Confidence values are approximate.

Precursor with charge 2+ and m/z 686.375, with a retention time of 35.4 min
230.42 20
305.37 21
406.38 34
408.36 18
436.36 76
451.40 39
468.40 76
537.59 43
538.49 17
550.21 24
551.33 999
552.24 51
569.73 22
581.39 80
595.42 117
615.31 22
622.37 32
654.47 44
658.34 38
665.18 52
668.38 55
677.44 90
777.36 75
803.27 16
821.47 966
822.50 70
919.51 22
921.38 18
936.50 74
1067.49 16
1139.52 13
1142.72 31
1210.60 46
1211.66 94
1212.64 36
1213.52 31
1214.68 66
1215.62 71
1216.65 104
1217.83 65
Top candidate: [TMTpro]-MDPEGSK[TMTpro], 98%
Mods: a TMTpro tag on the N-terminus and a TMTpro tag on K7 | Chemical formula: C46[13C]14H100N10[15N]4O19S | Monoisotopic mass: 1370.7361 Da | Share of listed intensity explained: 69% | Backbone bonds with an ion: 4 of 6 | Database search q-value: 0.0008 | Measured neutral mass: 1370.735 Da | Order taken from the database: P3-E4, G5-S6
Labelled peaks: 408.36 -> a1, 436.36 -> b1, 451.40 -> y1, 551.33 -> b2, 552.24 -> b2 13C, 595.42 -> y3, 677.44 -> precursor-H2O++, 777.36 -> b4, 821.47 -> y5, 822.50 -> y5 13C, 919.51 -> y6-NH3, 921.38 -> b6, 936.50 -> y6

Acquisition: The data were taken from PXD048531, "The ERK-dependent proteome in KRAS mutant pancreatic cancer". The sample was prepared from Homo sapiens. Sample details: material: cultured cells; health: pancreatic ductal adenocarcinoma (KRAS mutant); extract: total peptides (global proteome); multiplexed conditions: SCH772984 1 uM vs vehicle (DMSO), 1 h and 24 h; fraction: 16. Digested with trypsin. Peptides were fragmented with CID and the spectra were recorded on Orbitrap Fusion Lumos. MS2 resolution: low (0.5 m/z tolerance).